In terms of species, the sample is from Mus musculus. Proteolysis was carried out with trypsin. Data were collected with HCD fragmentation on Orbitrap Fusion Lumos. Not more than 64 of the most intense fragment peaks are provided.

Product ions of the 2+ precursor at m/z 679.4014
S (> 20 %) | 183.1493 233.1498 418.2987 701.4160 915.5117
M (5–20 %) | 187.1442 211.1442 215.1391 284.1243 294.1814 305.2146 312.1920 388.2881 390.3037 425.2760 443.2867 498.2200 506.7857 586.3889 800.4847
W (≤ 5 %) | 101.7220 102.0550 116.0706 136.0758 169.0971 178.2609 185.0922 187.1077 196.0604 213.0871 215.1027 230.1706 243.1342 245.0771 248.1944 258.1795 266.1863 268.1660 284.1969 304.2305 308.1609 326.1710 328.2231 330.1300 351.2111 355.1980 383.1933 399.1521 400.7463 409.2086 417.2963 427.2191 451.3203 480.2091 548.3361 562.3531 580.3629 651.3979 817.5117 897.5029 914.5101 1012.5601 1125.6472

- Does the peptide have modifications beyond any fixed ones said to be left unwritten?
  Yes, the peptide has a TMTpro tag on the N-terminus.

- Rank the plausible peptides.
  [TMTpro]-IPADVDPLTI (0.99)

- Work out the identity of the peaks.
  169.0971	internal PA
183.1493	internal PL-CO
185.0922	internal DP-CO
187.1077	internal DV-CO
211.1442	internal PL
213.0871	internal DP
215.1027	internal DV
215.1391	y2-H2O+
233.1498	y2+
284.1243	internal PAD
294.1814	internal PLT-H2O
305.2146	cleaved tag
312.1920	internal PLT
326.1710	internal DPL
328.2231	y3-H2O+
330.1300	internal DVD
383.1933	internal PADV
390.3037	a1+
418.2987	b1+
425.2760	y4-H2O+
427.2191	internal DPLT
443.2867	y4+
498.2200	internal PADVD
586.3889	b3+
701.4160	b4+
800.4847	b5+
897.5029	b6-H2O+
915.5117	b6+
1012.5601	b7+
1125.6472	b8+

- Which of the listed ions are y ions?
  y2 and y4.

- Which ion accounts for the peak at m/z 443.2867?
  m/z 443.2867 = y4+; the last 4 residues (PLTI), charge 1+.

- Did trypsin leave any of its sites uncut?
  There are none.